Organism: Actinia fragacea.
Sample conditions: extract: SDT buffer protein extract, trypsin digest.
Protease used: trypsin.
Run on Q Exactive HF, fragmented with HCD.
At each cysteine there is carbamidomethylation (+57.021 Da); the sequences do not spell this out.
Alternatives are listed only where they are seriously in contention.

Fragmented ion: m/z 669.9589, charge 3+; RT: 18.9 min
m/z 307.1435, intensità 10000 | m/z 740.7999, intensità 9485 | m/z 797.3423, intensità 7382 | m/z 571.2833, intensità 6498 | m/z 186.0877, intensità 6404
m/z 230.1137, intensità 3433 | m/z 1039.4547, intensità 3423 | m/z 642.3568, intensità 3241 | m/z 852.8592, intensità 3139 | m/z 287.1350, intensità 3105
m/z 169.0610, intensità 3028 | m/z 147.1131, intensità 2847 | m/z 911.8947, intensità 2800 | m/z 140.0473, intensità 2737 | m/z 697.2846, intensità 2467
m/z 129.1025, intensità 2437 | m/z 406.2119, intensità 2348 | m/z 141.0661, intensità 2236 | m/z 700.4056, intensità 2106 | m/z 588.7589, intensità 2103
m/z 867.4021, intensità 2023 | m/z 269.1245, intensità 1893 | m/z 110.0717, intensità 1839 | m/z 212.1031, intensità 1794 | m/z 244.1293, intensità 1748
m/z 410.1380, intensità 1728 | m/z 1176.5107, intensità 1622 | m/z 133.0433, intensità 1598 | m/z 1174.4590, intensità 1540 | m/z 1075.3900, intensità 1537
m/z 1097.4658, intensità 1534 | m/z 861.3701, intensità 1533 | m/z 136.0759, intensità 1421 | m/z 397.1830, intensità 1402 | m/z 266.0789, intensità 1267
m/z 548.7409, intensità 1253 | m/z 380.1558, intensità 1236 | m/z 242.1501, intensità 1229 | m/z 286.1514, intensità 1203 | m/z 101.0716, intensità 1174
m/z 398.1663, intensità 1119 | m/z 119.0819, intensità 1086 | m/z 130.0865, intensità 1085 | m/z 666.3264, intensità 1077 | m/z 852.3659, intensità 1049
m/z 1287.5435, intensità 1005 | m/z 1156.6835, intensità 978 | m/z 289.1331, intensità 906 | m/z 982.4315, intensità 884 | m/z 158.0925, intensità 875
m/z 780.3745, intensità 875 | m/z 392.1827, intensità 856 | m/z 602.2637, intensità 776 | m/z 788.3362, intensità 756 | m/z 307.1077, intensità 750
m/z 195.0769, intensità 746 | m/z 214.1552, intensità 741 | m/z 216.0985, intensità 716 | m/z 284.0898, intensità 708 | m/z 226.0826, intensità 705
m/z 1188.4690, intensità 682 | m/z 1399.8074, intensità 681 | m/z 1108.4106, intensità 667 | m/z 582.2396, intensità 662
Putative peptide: ANTQISGCHGDSGGPYVCK (99%)
Theoretical neutral mass: 2006.8575 Da | Mass error: -1.3 ppm | Explained intensity: 70% | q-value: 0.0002 | Measured neutral mass: 2006.855 Da
Assigned peaks: 101.07 = immonium Q, 110.07 = immonium H, 129.10 = y1-H2O, 130.09 = y1-NH3, 133.04 = immonium C(cam), 136.08 = immonium Y, 147.11 = y1, 158.09 = a2, 169.06 = b2-NH3, 186.09 = b2, 212.10 = internal GGP, 214.16 = internal QI-CO, 216.10 = internal NT, 230.11 = internal TQ, 242.15 = internal QI, 269.12 = b3-H2O, 287.14 = b3, 289.13 = y2-H2O, 307.14 = y2, 397.18 = b4-H2O, 398.17 = b4-NH3, 406.21 = y3, 588.76 = y11(2+), 666.33 = y5, 697.28 = y13(2+), 740.80 = y14(2+), 780.37 = y7, 788.34 = y15-H2O(2+), 797.34 = y15(2+), 852.37 = y16-H2O(2+), 852.86 = y16-NH3(2+), 861.37 = y16(2+), 867.40 = y8, 911.89 = y17(2+), 982.43 = y9, 1039.45 = y10, 1176.51 = y11